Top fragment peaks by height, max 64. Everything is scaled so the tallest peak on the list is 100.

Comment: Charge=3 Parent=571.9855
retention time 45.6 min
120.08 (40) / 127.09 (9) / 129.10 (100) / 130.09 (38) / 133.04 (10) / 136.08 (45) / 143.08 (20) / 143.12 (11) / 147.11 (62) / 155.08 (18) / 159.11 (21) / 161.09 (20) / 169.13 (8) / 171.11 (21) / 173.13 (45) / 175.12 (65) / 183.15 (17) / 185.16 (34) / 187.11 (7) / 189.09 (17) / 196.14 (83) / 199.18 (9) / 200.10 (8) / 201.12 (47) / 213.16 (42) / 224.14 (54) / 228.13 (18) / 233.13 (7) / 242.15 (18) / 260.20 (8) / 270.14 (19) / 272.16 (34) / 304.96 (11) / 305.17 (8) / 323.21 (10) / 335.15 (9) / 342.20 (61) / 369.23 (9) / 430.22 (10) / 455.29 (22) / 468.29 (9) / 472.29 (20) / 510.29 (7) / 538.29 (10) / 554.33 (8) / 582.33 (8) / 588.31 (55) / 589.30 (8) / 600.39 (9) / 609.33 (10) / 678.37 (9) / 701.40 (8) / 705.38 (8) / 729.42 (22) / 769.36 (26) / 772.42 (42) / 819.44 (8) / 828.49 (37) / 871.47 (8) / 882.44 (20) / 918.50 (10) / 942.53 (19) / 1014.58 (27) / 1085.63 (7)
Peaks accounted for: 161.09 = a2; 175.12 = y1; 189.09 = b2; 228.13 = y4-NH3²⁺; 270.14 = b3-H2O; 455.29 = y8-H2O²⁺; 472.29 = y4; 600.39 = y5; 705.38 = y14-NH3²⁺; 729.42 = y6; 828.49 = y7; 1014.58 = y9; 1085.63 = y10
Assignment: TSVQAAAASVVEKPVTR
Match probability: 99%
Modifications: none
Elemental formula: C73H128N22O25
Precursor error: -4.3 ppm
Backbone bonds with an ion: 8 of 16
Species: Mus musculus

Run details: The sample derives from Mus musculus. Experimental condition: material: male germ cells; fraction: fraction 4. The proteins underwent trypsin digestion. Acquisition details: instrument Q Exactive HF, fragmentation HCD.